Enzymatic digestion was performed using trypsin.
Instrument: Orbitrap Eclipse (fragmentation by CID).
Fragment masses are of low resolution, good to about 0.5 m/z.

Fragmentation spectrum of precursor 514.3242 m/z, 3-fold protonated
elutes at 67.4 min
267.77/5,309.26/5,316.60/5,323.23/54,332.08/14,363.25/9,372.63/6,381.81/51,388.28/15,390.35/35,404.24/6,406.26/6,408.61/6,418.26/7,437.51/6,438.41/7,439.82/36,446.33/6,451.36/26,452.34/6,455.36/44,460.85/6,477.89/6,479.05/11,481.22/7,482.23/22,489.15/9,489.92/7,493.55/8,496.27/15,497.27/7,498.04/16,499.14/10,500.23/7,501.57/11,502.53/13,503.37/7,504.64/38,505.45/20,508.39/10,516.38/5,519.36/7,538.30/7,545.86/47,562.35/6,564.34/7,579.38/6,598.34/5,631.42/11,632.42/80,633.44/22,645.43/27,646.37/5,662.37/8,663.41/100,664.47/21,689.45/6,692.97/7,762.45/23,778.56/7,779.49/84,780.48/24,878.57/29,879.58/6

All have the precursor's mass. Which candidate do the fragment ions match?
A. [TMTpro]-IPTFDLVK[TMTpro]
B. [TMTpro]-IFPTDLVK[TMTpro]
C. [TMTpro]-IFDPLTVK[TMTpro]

[TMTpro]-IFPTDLVK[TMTpro], listed as B.

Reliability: 0.98
What each peak is: b1 at 418.26, b5++ at 439.82, y1 at 451.36, y1 13C at 452.34, y6++ at 489.15, b6++ at 496.27, parent-H2O+++ at 508.39, b7++ at 545.86, y7++ at 562.35, y3-H2O or b3-NH3 at 645.43, b3 at 662.37, y3 at 663.41, y3 13C at 664.47, y4 at 778.56, b5 at 878.57